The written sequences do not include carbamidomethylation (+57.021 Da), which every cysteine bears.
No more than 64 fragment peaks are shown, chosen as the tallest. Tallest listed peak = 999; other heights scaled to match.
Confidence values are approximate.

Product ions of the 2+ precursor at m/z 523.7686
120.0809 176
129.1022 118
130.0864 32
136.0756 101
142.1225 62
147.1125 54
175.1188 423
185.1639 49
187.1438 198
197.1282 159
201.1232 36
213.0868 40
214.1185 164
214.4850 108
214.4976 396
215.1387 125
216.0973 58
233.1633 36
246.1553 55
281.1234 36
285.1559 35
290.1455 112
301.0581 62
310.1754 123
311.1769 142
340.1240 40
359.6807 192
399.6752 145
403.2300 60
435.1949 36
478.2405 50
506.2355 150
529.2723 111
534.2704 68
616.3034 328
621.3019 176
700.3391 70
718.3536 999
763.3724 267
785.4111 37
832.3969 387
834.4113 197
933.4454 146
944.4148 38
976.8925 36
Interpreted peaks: {"175.1188": "y1 +R", "290.1455": "y2 +D", "403.2300": "y3 +I", "534.2704": "y4 +M", "621.3019": "y5 +S", "718.3536": "y6 +P", "359.6807": "y6^2", "832.3969": "y7 +N", "933.4454": "y8 +T", "215.1387": "b2 +LT", "700.3391": "y6-H2O", "197.1282": "b2-H2O", "187.1438": "a2", "216.0973": "internal TN"}
Peptide: LTNPSMIDR [0.99]
Modified residues: none
Formula: C43H75N13O15S
Mass error: +0.0 ppm
Intensity explained: 49%
Cleavages seen: 8 of 8
Protein: Isoleucine--tRNA ligase (ileS, B9L8Z9)
Precursor neutral mass: 1045.523 Da
Residues whose order the peaks leave open: none

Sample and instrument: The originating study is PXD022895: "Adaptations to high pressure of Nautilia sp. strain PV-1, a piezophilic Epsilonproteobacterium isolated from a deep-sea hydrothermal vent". The biological source of the sample is Nautilia sp. PV-1. Experimental condition: strain: PV-1; material: cells; genome: NZ_CP026530. Proteolytic enzyme: trypsin. Instrument = Q Exactive HF.